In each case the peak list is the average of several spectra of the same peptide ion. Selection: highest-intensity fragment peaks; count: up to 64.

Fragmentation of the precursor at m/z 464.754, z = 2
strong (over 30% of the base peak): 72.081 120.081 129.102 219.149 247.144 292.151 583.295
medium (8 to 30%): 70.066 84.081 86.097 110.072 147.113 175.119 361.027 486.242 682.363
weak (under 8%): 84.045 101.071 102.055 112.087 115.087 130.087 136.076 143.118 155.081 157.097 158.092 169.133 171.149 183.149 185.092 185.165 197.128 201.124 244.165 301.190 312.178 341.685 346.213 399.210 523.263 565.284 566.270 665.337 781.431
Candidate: FVVPSSHR, almost certain
Chemical formula: C42H65N13O11
Calculated mass: 927.4926 Da
Matched intensity: 73%
Protein: Respiratory nitrate reductase 1 beta chain (narH, P11349)
Residues the ladder does not order: none
Ions assigned: 70.066 = imm. P | 72.081 = imm. V | 110.072 = imm. H | 112.087 = imm. R-NH3 | 120.081 = imm. F | 157.097 = PS-CO internal | 158.092 = y1-NH3 | 169.133 = VP-CO internal | 175.119 = y1 | 185.092 = PS internal | 197.128 = VP internal | 219.149 = a2 | 247.144 = b2 | 292.151 = y5++ | 312.178 = y2 | 341.685 = y6++ | 346.213 = b3 | 399.210 = y3 | 486.242 = y4 | 565.284 = y5-H2O | 566.270 = y5-NH3 | 583.295 = y5 | 665.337 = y6-NH3 | 682.363 = y6 | 781.431 = y7

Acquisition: The sample was taken from Escherichia coli. The fragmentation method was HCD.